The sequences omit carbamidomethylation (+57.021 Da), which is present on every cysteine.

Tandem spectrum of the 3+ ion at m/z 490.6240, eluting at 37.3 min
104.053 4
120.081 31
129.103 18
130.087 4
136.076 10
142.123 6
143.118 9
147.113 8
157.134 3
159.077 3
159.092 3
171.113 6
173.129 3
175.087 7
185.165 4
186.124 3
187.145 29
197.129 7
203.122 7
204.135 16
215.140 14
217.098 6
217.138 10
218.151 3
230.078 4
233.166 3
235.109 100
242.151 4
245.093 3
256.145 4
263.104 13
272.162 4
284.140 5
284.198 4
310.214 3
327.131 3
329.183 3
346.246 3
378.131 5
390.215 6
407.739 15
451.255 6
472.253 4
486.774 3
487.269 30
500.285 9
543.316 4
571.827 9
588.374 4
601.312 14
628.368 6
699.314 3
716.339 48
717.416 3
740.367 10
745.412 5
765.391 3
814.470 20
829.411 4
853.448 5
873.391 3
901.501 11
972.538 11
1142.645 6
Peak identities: y1 = 147.113, y2 = 218.151, y3 = 346.246, y5 = 588.374, y6 = 717.416, y7 = 814.470, y7^2+ = 407.739, y8 = 901.501, y8^2+ = 451.255, y9 = 972.538, y9^2+ = 486.774, y10^2+ = 543.316, y11 = 1142.645, y11^2+ = 571.827, y12^2+ = 628.368, b2 = 215.140, y1-H2O = 129.103, y1-NH3 = 130.087, b2-H2O = 197.129, b3-H2O = 310.214, a2 = 187.145, internal GLA = 242.151, internal TIG = 272.162, internal IGL = 284.198, internal GLAS = 329.183
Best candidate: ITIGLASPEEIKAK [secure]
Mods: none; Error: +0.1 ppm; Explained intensity: 33%; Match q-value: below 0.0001; Measured neutral mass: 1468.850 Da
Another precursor seems to contribute: DFDNPWGK/2 at m/z 489.72, with y2 = 204.135, b2 = 263.104, b3 = 378.131, y3 = 390.215, y4 = 487.269, y5 = 601.312, y6 = 716.339

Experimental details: Experimental condition: organism: mouse cecal microbiota; treatment: 100% U-13C glucose labelling; medium: deoxygenated M9 medium with 0.3 g/L sodium thioglycolate; setting: anaerobic incubation. Peptides were generated by digestion with trypsin. Fragmentation was carried out by HCD, with Orbitrap Fusion Lumos as the instrument.